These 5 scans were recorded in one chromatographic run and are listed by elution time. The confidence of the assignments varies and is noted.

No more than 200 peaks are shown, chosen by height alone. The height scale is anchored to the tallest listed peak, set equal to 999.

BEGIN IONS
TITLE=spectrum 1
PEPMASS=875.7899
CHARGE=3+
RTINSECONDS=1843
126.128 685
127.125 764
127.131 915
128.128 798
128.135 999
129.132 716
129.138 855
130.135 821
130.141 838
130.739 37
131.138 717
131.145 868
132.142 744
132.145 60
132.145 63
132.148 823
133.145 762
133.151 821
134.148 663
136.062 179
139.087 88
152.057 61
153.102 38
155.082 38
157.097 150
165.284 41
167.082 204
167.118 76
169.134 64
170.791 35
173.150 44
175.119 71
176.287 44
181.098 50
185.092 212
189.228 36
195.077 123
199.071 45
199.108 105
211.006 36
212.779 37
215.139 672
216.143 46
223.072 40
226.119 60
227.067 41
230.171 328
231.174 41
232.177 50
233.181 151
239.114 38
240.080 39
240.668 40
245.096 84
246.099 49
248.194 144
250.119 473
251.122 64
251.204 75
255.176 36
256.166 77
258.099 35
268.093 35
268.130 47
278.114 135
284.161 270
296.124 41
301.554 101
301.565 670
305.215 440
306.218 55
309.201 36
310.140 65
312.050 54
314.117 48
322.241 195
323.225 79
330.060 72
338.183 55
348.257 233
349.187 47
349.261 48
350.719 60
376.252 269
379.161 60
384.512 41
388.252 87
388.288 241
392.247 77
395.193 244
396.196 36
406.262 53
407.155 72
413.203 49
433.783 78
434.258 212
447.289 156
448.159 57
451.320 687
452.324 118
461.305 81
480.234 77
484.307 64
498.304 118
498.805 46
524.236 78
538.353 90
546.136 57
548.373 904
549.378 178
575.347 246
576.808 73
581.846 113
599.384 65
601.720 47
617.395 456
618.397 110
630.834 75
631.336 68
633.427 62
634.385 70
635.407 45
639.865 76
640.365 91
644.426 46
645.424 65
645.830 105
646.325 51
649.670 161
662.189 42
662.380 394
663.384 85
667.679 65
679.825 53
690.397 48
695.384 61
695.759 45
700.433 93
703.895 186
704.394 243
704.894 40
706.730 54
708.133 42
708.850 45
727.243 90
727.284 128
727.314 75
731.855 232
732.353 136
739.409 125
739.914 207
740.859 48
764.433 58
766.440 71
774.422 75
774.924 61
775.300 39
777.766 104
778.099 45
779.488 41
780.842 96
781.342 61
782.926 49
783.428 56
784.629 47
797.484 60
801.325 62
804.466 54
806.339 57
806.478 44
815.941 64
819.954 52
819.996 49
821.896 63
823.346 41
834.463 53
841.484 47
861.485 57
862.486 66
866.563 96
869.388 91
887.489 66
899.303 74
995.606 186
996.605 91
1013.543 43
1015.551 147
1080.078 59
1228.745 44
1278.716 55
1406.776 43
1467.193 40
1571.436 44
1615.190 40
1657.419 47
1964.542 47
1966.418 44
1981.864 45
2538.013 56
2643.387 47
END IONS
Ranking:
1. [TMTpro]-EK[TMTpro]EPGEQASTPM[Oxidation]S[Phospho]PK[TMTpro] picked at isotope +1 99%
Elemental formula: C91[13C]21H186N21[15N]6O39PS | Bond coverage: 11 of 14 | Precursor neutral mass: 2624.348 Da (M+1 peak)
Ion assignments: y1 451.320, y2 548.373, y5++ 480.234, b1 434.258, b2 866.563, b2++ 433.783, b3 995.606, b3++ 498.304, b5++ 575.347, b6 1278.716, b6++ 639.865, b7 1406.776, b7++ 703.895, b8++ 739.409, b9++ 782.926, y3-H3PO4 617.395, y3-H3PO4++ 309.201, y3-H2O++ 349.187, y4-H3PO4 764.433, y5-H3PO4 861.485, b7-NH3++ 695.384, b9-NH3++ 774.422, a1 406.262, intact tag 305.215, reporter ion 126.128, reporter ion 127.125, reporter ion 127.131, reporter ion 128.128, reporter ion 128.135, reporter ion 129.132, reporter ion 129.138, reporter ion 130.135, reporter ion 130.141, reporter ion 131.138, reporter ion 131.145, reporter ion 132.142, reporter ion 132.145, reporter ion 132.145, reporter ion 132.148, reporter ion 133.145, reporter ion 133.151, reporter ion 134.148, intact tag 13C 306.218, y1 13C 452.324, b3++ 13C 498.805, y2 13C 549.378, y3-H3PO4 13C 618.397, b6++ 13C 640.365, b7++ 13C 704.394, b7++ 13C2 704.894, b8++ 13C 739.914, b9-NH3++ 13C 774.924, b9++ 13C 783.428, y5-H3PO4 13C 862.486, b3 13C 996.605

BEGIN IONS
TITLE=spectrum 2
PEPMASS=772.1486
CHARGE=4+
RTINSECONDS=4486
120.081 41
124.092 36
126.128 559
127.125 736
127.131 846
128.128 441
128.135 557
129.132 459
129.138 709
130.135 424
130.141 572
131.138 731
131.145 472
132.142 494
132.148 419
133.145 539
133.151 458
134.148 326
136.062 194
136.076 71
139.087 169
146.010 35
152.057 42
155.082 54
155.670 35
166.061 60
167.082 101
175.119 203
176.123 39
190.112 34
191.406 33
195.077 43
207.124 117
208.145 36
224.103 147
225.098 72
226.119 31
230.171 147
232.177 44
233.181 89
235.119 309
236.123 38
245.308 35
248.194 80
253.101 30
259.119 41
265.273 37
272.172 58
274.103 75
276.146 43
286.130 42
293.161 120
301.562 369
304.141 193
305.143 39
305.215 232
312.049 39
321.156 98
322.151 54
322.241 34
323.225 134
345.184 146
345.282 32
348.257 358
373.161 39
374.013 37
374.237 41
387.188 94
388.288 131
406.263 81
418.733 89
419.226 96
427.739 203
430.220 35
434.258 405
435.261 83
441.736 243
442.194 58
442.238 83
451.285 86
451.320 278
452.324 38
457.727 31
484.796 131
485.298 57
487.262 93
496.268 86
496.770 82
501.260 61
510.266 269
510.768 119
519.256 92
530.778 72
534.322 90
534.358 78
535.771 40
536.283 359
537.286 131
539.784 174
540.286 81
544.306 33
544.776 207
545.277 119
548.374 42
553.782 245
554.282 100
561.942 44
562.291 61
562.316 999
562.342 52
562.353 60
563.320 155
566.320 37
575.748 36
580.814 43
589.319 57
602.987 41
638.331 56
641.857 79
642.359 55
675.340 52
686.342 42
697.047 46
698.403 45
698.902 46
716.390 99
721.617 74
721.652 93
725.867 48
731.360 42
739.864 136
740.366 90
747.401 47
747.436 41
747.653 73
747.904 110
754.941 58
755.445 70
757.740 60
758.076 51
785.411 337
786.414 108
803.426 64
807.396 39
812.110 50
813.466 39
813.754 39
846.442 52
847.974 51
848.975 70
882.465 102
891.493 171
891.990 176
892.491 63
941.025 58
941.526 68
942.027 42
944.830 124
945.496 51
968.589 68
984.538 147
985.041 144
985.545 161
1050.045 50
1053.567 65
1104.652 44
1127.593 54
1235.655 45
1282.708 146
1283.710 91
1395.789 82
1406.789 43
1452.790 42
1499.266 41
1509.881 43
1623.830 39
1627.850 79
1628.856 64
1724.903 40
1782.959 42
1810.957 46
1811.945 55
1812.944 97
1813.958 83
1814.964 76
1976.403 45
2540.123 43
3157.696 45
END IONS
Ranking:
1. [TMTpro]-EQPGS[Phospho]PHSVSGEILGQEK[TMTpro]PTYR picked at isotope +1 99%
Elemental formula: C119[13C]14H213N32[15N]4O45P | Bond coverage: 13 of 21 | Precursor neutral mass: 3084.565 Da (M+1 peak)
Ion assignments: y1 175.119, y4 536.283, y5 968.589, y5++ 484.796, y8 1282.708, y8++ 641.857, y9 1395.789, y9++ 698.403, y10++ 754.941, y12++ 847.974, y13++ 891.493, y14++ 941.025, y15++ 984.538, b1 434.258, b2 562.316, b4 716.390, y2-NH3 321.156, y4-NH3 519.256, b2-H2O 544.306, b5-H3PO4 785.411, b6-H3PO4 882.465, b7-H3PO4++ 510.266, b8-H3PO4++ 553.782, b11-H3PO4++ 675.340, b12-H3PO4++ 739.864, b16-H3PO4++ 945.496, a1 406.263, a2 534.322, prec-H3PO4++++ 747.401, internal SGE 274.103, internal PHS-H2O 304.141, internal PHS 322.151, internal SGEI 387.188, internal GQEK[TMTpro] 747.436, imm. Y 136.076, intact tag 305.215, reporter ion 126.128, reporter ion 127.125, reporter ion 127.131, reporter ion 128.128, reporter ion 128.135, reporter ion 129.132, reporter ion 129.138, reporter ion 130.135, reporter ion 130.141, reporter ion 131.138, reporter ion 131.145, reporter ion 132.142, reporter ion 132.148, reporter ion 133.145, reporter ion 133.151, reporter ion 134.148, y1 13C 176.123, internal PHS-H2O 13C 305.143, b1 13C 435.261, y5++ 13C 485.298, b7-H3PO4++ 13C 510.768, y4 13C 537.286, b8-H3PO4++ 13C 554.282, b2 13C 563.320, y8++ 13C 642.359, y9++ 13C 698.902, b12-H3PO4++ 13C 740.366, prec-H3PO4++++ 13C 747.653, prec-H3PO4++++ 13C2 747.904, y10++ 13C 755.445, b5-H3PO4 13C 786.414, y13++ 13C 891.990, y13++ 13C2 892.491, y14++ 13C 941.526, y14++ 13C2 942.027, y15++ 13C 985.041, y15++ 13C2 985.545, y8 13C 1283.710

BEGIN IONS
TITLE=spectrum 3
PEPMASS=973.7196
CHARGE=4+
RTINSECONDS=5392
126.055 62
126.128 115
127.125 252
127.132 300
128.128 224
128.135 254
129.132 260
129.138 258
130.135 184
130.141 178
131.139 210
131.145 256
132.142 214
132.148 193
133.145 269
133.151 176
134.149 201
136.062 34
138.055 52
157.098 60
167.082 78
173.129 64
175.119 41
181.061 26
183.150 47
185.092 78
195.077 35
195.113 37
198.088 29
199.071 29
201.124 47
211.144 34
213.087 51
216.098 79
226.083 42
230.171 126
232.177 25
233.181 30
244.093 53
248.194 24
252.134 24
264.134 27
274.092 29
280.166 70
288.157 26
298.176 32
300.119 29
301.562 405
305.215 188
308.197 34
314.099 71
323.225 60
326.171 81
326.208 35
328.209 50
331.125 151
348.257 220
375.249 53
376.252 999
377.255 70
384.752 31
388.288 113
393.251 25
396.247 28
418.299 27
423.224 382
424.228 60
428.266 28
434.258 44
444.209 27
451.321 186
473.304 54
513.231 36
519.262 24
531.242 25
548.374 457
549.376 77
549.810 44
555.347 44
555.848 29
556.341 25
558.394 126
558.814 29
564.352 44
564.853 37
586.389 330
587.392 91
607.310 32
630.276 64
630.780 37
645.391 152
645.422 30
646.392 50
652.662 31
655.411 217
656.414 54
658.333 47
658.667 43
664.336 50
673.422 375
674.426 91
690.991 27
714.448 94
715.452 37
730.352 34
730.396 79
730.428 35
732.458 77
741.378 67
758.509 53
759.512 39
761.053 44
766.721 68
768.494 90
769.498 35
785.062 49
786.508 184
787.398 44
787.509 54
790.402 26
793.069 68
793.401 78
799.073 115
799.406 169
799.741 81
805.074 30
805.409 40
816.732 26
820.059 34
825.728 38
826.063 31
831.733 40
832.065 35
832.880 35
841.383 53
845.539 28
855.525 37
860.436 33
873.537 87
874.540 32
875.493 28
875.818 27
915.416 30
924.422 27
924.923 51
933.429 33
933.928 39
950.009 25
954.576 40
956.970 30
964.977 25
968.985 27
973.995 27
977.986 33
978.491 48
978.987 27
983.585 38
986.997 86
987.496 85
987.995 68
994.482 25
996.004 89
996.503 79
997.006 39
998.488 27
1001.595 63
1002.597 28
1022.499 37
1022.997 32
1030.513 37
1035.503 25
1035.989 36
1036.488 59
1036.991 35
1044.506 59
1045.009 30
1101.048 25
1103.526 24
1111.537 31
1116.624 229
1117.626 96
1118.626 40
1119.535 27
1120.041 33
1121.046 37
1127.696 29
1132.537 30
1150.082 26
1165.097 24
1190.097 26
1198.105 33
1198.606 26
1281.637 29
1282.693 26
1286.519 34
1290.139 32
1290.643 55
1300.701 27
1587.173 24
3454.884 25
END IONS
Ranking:
1. [+304.2071]-APISLSQDPS[+79.9663]PPLNGSTTSC[+58.0055]GPDRRT[+79.9663]PSPK[+304.2071] picked at isotope +2 50%
2. [+304.2071]-APISLSQDPS[+79.9663]PPLNGSTTSC[+58.0055]GPDRRTPS[+79.9663]PK[+304.2071] picked at isotope +2 10%
3. none of these 40%
Precursor neutral mass: 3890.849 Da (M+2 peak)
Ion assignments for the first candidate: y1 451.321, y2 548.374, y4 732.458, b1 376.252, b2 473.304, b3 586.389, b4 673.422, b5 786.508, b6 873.537, b7 1001.595, b8 1116.624, y4-H2O 714.448, y7-H3PO4 1127.696, y7-H3PO4++ 564.352, y16-H3PO4++ 996.004, y16-H2O++ 1035.989, b4-H2O 655.411, b5-H2O 768.494, b6-H2O 855.525, b7-H2O 983.585, b10-H3PO4 1282.693, a1 348.257, a3 558.394, a4 645.422, a5 758.509, a6 845.539, internal PS-CO 157.098, internal PS-H2O 167.082, internal IS-CO 173.129, internal PI-CO 183.150, internal PS 185.092, internal PP 195.113, internal SQ-H2O 198.088, internal IS 201.124, internal PI 211.144, internal DP 213.087, internal SQ 216.098, internal QD 244.093, internal PIS-H2O 280.166, internal SLS 288.157, internal PIS 298.176, internal PPL 308.197, internal SQD 331.125, internal LSQD 444.209, intact tag 305.215, reporter ion 126.128, reporter ion 127.125, reporter ion 127.132, reporter ion 128.128, reporter ion 128.135, reporter ion 129.132, reporter ion 129.138, reporter ion 130.135, reporter ion 130.141, reporter ion 131.139, reporter ion 131.145, reporter ion 132.142, reporter ion 132.148, reporter ion 133.145, reporter ion 133.151, reporter ion 134.149, b1 13C 377.255, y2 13C 549.376, y7-H3PO4++ 13C 564.853, b3 13C 587.392, b4-H2O 13C 656.414, b4 13C 674.426, y4-H2O 13C 715.452, a5 13C 759.512, b5-H2O 13C 769.498, b5 13C 787.509, b6 13C 874.540, y16-H3PO4++ 13C 996.503, y16-H3PO4++ 13C2 997.006, b7 13C 1002.597, y16-H2O++ 13C 1036.488, y16-H2O++ 13C2 1036.991, b8 13C 1117.626, b8 13C2 1118.626

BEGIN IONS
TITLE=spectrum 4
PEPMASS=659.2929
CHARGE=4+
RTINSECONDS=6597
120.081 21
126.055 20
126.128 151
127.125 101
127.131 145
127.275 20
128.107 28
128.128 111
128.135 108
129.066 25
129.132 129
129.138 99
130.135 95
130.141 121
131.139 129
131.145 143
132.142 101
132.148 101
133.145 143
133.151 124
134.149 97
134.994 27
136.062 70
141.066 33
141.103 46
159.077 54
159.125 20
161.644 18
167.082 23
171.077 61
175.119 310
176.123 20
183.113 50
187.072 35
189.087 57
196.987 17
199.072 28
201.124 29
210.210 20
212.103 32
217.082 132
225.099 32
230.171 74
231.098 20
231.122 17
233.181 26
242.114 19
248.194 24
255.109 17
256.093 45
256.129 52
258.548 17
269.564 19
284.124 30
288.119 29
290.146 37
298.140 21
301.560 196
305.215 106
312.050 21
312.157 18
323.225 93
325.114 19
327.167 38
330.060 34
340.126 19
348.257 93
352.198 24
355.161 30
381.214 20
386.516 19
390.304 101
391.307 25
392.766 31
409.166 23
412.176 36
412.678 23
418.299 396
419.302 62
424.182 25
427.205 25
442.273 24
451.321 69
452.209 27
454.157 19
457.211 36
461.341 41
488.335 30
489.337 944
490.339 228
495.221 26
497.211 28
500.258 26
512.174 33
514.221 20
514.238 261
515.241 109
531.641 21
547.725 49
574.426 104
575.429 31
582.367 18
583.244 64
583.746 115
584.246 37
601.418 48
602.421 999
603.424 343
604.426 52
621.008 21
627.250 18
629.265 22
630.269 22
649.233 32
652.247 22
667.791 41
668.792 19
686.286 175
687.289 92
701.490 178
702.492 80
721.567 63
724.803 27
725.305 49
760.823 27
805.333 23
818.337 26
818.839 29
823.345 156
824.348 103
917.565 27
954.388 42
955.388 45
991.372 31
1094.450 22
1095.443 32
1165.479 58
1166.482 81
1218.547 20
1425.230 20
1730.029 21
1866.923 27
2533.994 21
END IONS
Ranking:
1. [TMTpro]-LALVTDADS[Phospho]VAS[Phospho]AMHGDSHDR picked at isotope +2 90%
2. [TMTpro]-LALVT[Phospho]DADSVAS[Phospho]AMHGDSHDR picked at isotope +2 10%
Elemental formula: C96[13C]7H169N29[15N]2O43P2S | Bond coverage: 13 of 20 | Precursor neutral mass: 2633.142 Da (M+2 peak)
Ion assignments for the first candidate: y1 175.119, y2 290.146, y3 427.205, y4 514.238, y5 629.265, y6 686.286, y7 823.345, y7++ 412.176, y8 954.388, b1 418.299, b2 489.337, b3 602.421, b4 701.490, b6 917.565, y4-NH3 497.211, y7-H2O 805.333, y10-H3PO4 1094.450, y10-H3PO4++ 547.725, y11-H3PO4 1165.479, y11-H3PO4++ 583.244, a1 390.304, a2 461.341, a3 574.426, internal DA-CO 159.077, internal VT-H2O 183.113, internal DA 187.072, internal TD-CO 189.087, internal TD-H2O 199.072, internal VT 201.124, internal TD 217.082, internal SH 225.099, internal TDA 288.119, internal DSH 340.126, intact tag 305.215, reporter ion 126.128, reporter ion 127.125, reporter ion 127.131, reporter ion 128.128, reporter ion 128.135, reporter ion 129.132, reporter ion 129.138, reporter ion 130.135, reporter ion 130.141, reporter ion 131.139, reporter ion 131.145, reporter ion 132.142, reporter ion 132.148, reporter ion 133.145, reporter ion 133.151, reporter ion 134.149, y1 13C 176.123, a1 13C 391.307, y7++ 13C 412.678, b1 13C 419.302, b2 13C 490.339, y4 13C 515.241, a3 13C 575.429, y11-H3PO4++ 13C 583.746, y11-H3PO4++ 13C2 584.246, b3 13C 603.424, b3 13C2 604.426, y5 13C 630.269, y6 13C 687.289, b4 13C 702.492, y7 13C 824.348, y8 13C 955.388, y11-H3PO4 13C 1166.482

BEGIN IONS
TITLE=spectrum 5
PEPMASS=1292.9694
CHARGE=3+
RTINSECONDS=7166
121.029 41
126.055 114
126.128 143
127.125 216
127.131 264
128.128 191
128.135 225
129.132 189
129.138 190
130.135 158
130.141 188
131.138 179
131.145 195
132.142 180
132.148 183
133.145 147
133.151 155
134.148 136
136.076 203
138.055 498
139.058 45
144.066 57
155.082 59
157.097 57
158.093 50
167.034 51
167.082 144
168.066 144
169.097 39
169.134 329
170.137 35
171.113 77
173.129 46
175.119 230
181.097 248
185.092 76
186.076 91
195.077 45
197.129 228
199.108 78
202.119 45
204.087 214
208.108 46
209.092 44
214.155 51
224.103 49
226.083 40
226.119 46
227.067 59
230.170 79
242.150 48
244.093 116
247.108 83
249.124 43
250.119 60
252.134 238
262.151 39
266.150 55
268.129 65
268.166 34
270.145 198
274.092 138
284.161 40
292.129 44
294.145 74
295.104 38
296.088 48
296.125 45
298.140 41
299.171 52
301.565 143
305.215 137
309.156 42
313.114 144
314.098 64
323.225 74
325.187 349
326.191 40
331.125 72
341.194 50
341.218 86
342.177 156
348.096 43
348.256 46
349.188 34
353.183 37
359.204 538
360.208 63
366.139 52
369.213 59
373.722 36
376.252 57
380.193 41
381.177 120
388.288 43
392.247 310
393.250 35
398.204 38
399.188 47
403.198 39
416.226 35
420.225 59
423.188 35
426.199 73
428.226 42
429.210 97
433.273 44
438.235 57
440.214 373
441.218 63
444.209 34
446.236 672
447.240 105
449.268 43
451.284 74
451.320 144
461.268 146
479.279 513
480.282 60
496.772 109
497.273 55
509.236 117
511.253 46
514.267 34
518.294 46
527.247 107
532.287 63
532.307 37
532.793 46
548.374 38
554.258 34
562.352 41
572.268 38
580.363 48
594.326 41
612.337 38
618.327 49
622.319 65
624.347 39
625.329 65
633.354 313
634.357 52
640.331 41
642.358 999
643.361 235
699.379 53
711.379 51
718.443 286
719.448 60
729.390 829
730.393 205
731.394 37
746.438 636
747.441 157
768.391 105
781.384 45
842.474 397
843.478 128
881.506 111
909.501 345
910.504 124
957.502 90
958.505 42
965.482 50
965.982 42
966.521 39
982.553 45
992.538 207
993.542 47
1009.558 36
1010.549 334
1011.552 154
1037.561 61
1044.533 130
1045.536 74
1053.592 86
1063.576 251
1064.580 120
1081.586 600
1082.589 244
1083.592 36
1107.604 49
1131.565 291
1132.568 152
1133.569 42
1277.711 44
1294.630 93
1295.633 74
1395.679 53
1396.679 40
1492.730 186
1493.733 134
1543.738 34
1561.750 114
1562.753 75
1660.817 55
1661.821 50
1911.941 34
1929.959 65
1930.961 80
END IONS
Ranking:
1. [TMTpro]-SSPGLYTAPVQDSLQPTAVS[Phospho]PTYSSDISPVSPSR picked at isotope +1 98%
Elemental formula: C160[13C]7H265N40[15N]2O61P | Bond coverage: 21 of 33 | Precursor neutral mass: 3875.886 Da (M+1 peak)
Ion assignments: y1 175.119, y2 262.151, y3 359.204, y4 446.236, y6 642.358, y7 729.390, y8 842.474, y9 957.502, y10 1044.533, y11 1131.565, y12 1294.630, y13 1395.679, y14 1492.730, b1 392.247, b2 479.279, b4 633.354, b5 746.438, b6 909.501, b7 1010.549, b8 1081.586, b10 1277.711, y1-NH3 158.093, y3-H2O 341.194, y3-NH3 342.177, y4-H2O 428.226, y4-NH3 429.210, y6-H2O 624.347, y6-NH3 625.329, y7-H2O 711.379, y15-H3PO4 1561.750, y15-H3PO4++ 781.384, y16-H3PO4 1660.817, y19-H3PO4 1929.959, y19-H3PO4++ 965.482, b2-H2O 461.268, b7-H2O 992.538, b8-H2O 1063.576, a2 451.284, a5 718.443, a6 881.506, a7 982.553, a8 1053.592, internal PG 155.082, internal SP-CO 157.097, internal SP-H2O 167.082, internal AP 169.097, internal PV-CO 169.134, internal GL 171.113, internal PT-H2O 181.097, internal SP 185.092, internal PV 197.129, internal PT 199.108, internal LQ-CO 214.155, internal QP 226.119, internal LQ 242.150, internal QD 244.093, internal TAP-H2O 252.134, internal SPV-H2O 266.150, internal PGL 268.166, internal TAP 270.145, internal SPV 284.161, internal QDS-H2O 313.114, internal PVQ 325.187, internal QDS 331.125, internal TAPV 369.213, internal QPTA 398.204, internal PVQD 440.214, internal QDSL 444.209, internal PVQDS 527.247, internal PVQDSL 640.331, imm. Y 136.076, intact tag 305.215, reporter ion 126.128, reporter ion 127.125, reporter ion 127.131, reporter ion 128.128, reporter ion 128.135, reporter ion 129.132, reporter ion 129.138, reporter ion 130.135, reporter ion 130.141, reporter ion 131.138, reporter ion 131.145, reporter ion 132.142, reporter ion 132.148, reporter ion 133.145, reporter ion 133.151, reporter ion 134.148, internal PV-CO 13C 170.137, internal PVQ 13C 326.191, y3 13C 360.208, b1 13C 393.250, internal PVQD 13C 441.218, y4 13C 447.240, b2 13C 480.282, b4 13C 634.357, y6 13C 643.361, a5 13C 719.448, y7 13C 730.393, y7 13C2 731.394, b5 13C 747.441, y8 13C 843.478, b6 13C 910.504, y9 13C 958.505, y19-H3PO4++ 13C 965.982, b7-H2O 13C 993.542, b7 13C 1011.552, y10 13C 1045.536, b8-H2O 13C 1064.580, b8 13C 1082.589, b8 13C2 1083.592, y11 13C 1132.568, y11 13C2 1133.569, y12 13C 1295.633, y13 13C 1396.679, y14 13C 1493.733, y15-H3PO4 13C 1562.753, y16-H3PO4 13C 1661.821, y19-H3PO4 13C 1930.961

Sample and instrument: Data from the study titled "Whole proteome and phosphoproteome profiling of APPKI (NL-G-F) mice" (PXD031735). The sample was sourced from Mus musculus. The sample: material: brain. Peptides were generated by digestion with trypsin. Precursors were fragmented using HCD; instrument: Q Exactive HF.